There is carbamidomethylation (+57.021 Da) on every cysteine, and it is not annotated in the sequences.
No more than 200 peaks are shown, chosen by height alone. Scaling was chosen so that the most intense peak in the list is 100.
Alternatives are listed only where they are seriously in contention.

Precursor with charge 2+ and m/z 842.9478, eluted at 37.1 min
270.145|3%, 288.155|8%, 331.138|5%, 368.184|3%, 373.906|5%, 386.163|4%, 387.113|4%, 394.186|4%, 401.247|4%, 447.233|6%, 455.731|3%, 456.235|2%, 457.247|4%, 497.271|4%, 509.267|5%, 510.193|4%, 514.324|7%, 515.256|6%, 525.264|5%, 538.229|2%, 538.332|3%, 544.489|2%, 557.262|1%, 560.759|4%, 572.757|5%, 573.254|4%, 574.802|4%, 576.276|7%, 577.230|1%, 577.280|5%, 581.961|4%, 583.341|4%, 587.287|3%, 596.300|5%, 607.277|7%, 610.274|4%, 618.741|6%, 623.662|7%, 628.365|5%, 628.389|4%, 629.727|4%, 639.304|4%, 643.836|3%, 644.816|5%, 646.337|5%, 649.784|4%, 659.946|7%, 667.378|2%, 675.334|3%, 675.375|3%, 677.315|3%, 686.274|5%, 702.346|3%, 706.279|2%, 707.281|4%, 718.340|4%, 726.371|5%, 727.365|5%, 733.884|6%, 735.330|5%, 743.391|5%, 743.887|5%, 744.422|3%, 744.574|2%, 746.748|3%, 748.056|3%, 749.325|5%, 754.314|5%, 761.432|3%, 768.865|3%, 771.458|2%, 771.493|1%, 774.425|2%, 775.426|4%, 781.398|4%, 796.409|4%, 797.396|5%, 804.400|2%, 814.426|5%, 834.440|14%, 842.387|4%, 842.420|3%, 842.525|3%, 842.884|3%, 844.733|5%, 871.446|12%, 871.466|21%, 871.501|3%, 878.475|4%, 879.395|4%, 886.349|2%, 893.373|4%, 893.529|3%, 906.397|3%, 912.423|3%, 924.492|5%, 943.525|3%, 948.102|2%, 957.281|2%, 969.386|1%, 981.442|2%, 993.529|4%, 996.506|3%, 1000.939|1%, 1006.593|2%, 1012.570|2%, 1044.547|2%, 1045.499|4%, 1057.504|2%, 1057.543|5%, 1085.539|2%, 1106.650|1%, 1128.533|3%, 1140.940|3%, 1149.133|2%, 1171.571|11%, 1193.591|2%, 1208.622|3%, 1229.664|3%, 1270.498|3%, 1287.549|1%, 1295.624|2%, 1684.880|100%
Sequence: ISSLLNDAPVVESQGR, confident, 99%
Formula: C71H121N21O26
Monoisotopic mass: 1683.8792 Da
Matched intensity: 41%
Bonds covered: 10 of 15
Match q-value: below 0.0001
Residues the ladder does not order: I1-S3, S13-R16
Fragment matches: 447.233 y4; 576.276 y5; 675.334 y6; 774.425 y7; 871.466 y8; 1057.543 y10; 1171.571 y11; 288.155 b3; 401.247 b4; 514.324 b5; 628.365 b6; 743.391 b7; 814.426 b8; 924.492 y9-H2O; 733.884 y14-H2O(2+); 270.145 b3-H2O; 726.371 b7-NH3; 796.409 b8-H2O; 797.396 b8-NH3; 993.529 b10-NH3; 834.440 precursor-NH3(2+); 1684.880 precursor; 577.280 y5+i

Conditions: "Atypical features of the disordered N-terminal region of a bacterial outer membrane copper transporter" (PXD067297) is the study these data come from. The analysed material came from Caulobacter vibrioides NA1000. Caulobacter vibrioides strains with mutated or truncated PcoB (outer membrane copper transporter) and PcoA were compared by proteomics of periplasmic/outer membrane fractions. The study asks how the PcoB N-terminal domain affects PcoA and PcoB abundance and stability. The sample: strain: NA1000; medium: PYE. Protease: trypsin. What were the spectra measured on? timsTOF Pro.